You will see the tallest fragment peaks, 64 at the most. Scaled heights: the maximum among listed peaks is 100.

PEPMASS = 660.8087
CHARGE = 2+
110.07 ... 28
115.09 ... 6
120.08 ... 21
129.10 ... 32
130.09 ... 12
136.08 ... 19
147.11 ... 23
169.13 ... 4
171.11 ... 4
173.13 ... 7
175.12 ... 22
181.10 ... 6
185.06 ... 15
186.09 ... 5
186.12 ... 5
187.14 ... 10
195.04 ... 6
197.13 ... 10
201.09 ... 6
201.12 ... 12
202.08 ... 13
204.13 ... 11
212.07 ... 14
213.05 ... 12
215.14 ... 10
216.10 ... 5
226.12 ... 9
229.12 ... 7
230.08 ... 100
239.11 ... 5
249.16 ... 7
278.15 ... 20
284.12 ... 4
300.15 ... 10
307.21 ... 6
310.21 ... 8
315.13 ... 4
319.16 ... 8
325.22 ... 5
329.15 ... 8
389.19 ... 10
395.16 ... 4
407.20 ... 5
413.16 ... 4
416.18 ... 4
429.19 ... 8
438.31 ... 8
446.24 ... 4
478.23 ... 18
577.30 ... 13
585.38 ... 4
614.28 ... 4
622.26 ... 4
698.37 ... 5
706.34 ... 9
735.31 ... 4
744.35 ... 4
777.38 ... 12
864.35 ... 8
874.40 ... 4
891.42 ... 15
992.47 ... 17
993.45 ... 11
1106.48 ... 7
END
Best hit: DNVTNAEVAEMK, 0.99
PTMs: none
Bond coverage: 10 of 11
Neutral mass: 1319.603 Da
Ion assignments: b2 (230.08), y1-H2O (129.10), y1 (147.11), y2 (278.15), y4 (478.23), y9 (992.47), y8 (891.42), b2-H2O (212.07), a2 (202.08), y5 (577.30), y7 (777.38), int(VT) (201.12), b2-NH3 (213.05), y1-NH3 (130.09), y3-H2O (389.19), int(AEV) (300.15), y6 (706.34), b3 (329.15), int(VT-CO) (173.13), int(EV) (229.12), int(AE) (201.09), y3 (407.20), int(TN) (216.10), int(NA) (186.09), int(NAE) (315.13), b4-NH3 (413.16), int(TNAE) (416.18), y8-NH3 (874.40), int(VA) (171.11)

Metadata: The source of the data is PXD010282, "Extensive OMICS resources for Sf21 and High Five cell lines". The study's record names Spodoptera frugiperda and Trichoplusia ni. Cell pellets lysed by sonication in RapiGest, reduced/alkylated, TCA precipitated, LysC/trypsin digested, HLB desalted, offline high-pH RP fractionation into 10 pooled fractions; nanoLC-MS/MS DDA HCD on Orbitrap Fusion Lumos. Conditions of this sample: strain: Sf21; material: cells; extract: tryptic peptides, high pH reversed-phase prefractionated; method: MaxQuant Andromeda peak list, HCD FTMS. Digestion enzyme: trypsin. Where isotope peaks gave a fragment's charge, it was converted to its singly charged m/z.